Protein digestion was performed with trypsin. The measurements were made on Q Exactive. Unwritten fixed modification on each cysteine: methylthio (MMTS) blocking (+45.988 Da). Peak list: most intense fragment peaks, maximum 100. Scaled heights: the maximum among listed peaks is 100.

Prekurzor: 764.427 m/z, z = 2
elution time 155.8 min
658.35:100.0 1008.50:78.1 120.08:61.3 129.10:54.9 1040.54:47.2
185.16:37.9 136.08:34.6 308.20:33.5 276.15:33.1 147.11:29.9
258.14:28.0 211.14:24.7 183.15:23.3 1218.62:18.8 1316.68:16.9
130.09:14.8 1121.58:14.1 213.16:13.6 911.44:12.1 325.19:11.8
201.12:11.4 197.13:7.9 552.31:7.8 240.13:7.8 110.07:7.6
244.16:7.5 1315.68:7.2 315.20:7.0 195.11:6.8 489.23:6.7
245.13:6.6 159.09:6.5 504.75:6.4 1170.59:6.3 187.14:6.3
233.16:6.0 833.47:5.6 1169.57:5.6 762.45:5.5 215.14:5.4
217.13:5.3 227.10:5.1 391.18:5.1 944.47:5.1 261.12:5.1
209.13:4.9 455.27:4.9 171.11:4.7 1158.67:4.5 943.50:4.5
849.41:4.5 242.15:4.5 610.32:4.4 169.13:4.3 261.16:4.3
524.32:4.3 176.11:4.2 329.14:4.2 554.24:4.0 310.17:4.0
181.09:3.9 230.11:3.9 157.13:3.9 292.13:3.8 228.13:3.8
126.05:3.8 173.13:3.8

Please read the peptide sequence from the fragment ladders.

Since the precursor at m/z 764.427 has charge 2+, its neutral mass is 1526.839 Da.

y ladder as read from the C-terminus, with water plus a proton (19.018) as the base:
y1 147.11: +128.09 = K
y2 276.15: +129.04 = E
y3 391.18: +115.03 = D
y4 554.24: +163.06 = Y
y? 911.44: +357.20 = unidentified residues
y? 1008.50: +97.06 = P
y? 1121.58: +113.08 = L/I
y? 1218.62: +97.04 = P
y? 1315.68: +97.06 = P
From the final y ion to the full peptide (MH+): 212.17 = a gap, perhaps L/I + V

Combined: [212.17]PPLP[357.20]YDEK. These steps give only the mass of each gap. Leu and Ile weigh the same, so both are written L.

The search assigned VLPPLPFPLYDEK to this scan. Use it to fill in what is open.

- VL: calculated 212.152, observed 212.17
- FPL: calculated 357.205, observed 357.20
Its calculated mass is 1526.838 Da, and the precursor gives 1526.839.

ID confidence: very strong, 99%
Marked peaks: {"120.08": "imm(F)", "129.10": "y1-H2O", "130.09": "y1-NH3", "136.08": "imm(Y)", "147.11": "y1", "183.15": "int LP-CO", "185.16": "a2", "195.11": "int PP", "211.14": "int LP", "213.16": "b2", "217.13": "int PF-CO", "245.13": "int PF", "258.14": "y2-H2O", "276.15": "y2", "308.20": "int LPP", "391.18": "y3", "489.23": "int PLYD", "504.75": "y8++", "552.31": "int PPLPF", "554.24": "y4", "658.35": "y11++", "911.44": "y7", "1008.50": "y8", "1121.58": "y9", "1218.62": "y10", "1315.68": "y11"}